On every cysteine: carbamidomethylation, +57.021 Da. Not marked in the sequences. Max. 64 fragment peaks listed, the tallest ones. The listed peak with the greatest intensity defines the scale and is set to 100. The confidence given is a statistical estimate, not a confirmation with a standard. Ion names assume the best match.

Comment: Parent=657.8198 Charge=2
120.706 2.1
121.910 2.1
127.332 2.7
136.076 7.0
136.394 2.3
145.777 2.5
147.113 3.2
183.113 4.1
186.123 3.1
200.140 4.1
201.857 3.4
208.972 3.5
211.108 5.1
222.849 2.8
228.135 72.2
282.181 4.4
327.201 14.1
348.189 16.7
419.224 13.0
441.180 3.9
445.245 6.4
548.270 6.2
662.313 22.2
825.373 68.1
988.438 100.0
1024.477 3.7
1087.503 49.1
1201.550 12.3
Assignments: [(147.11, "y1"), (348.19, "y4"), (419.22, "y5"), (548.27, "y6"), (662.31, "y7"), (825.37, "y8"), (988.44, "y9"), (1087.50, "y10"), (1201.55, "y11"), (228.14, "b2"), (327.20, "b3"), (186.12, "y2-H2O"), (211.11, "b2-NH3"), (200.14, "a2"), (441.18, "int. YYN"), (136.08, "imm Y")]
Peptide call: INVYYNEASGGK, 99%
Calculated mass: 1313.6252 Da
Precursor mass error: -0.1 ppm
Explained intensity: 91%
Bonds covered: 9 of 11
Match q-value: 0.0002

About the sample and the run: Species listed for the study: Spodoptera frugiperda and Trichoplusia ni. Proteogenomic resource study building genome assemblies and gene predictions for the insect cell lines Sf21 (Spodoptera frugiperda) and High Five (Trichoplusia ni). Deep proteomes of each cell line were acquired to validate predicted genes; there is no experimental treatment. Experimental condition: strain: High Five; material: cells; extract: tryptic peptides, high pH reversed-phase prefractionated; method: MaxQuant Andromeda peak list, HCD FTMS. Proteins were proteolysed with trypsin. Fragment peaks have been charge-reduced to 1+ wherever their charge could be determined.